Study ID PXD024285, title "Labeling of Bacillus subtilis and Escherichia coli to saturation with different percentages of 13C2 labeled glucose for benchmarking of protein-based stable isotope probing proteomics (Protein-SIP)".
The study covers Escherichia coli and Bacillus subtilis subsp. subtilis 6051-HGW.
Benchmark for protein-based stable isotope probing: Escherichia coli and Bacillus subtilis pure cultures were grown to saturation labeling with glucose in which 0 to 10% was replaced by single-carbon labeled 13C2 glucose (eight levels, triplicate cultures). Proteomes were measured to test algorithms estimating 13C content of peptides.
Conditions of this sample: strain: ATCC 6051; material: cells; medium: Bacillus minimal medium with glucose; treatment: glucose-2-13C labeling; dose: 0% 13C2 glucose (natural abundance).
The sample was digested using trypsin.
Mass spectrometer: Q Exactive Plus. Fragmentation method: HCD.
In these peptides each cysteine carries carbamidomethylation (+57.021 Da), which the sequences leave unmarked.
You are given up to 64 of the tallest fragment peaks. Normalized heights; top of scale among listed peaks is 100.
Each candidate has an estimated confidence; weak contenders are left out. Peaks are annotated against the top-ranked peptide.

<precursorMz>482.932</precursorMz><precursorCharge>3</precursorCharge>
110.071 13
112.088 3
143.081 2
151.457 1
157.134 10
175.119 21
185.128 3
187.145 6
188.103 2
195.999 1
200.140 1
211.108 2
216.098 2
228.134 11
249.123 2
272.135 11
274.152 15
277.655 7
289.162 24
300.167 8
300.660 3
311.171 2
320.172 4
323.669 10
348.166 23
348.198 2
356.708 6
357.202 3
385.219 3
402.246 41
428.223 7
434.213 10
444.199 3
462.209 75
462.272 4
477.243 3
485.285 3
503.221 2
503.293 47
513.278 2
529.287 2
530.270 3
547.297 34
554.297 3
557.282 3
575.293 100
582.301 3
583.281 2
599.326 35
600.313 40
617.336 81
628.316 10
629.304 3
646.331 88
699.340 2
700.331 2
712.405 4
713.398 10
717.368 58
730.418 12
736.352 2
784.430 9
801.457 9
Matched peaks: 110.071 immonium H; 112.088 immonium R-NH3; 143.081 internal-AA; 157.134 internal-IA-CO; 175.119 y1; 185.128 internal-IA; 188.103 internal-NT-CO; 200.140 internal-NI-CO; 211.108 b2; 216.098 internal-NT; 228.134 internal-NI; 272.135 y2-NH3; 289.162 y2; 300.167 y5-H2O 2+; 300.660 y5-NH3 2+; 320.172 a3; 323.669 b6 2+; 348.166 b3; 356.708 y6-H2O 2+; 357.202 y6-NH3 2+; 385.219 y3-NH3; 402.246 y3; 434.213 a4; 444.199 b4-H2O; 462.209 b4; 485.285 y4-H2O; 503.293 y4; 547.297 a5; 557.282 b5-H2O; 575.293 b5; 599.326 y5-H2O; 600.313 y5-NH3; 617.336 y5; 628.316 b6-H2O; 629.304 b6-NH3; 646.331 b6; 712.405 y6-H2O; 713.398 y6-NH3; 717.368 b7; 730.418 y6; 784.430 y7-NH3; 801.457 y7
Suggested sequence: IN(-17.03)HNIAALNTLNR (confidence 0.50); or INHN(-17.03)IAALNTLNR (confidence 0.20); or none of these (confidence 0.30)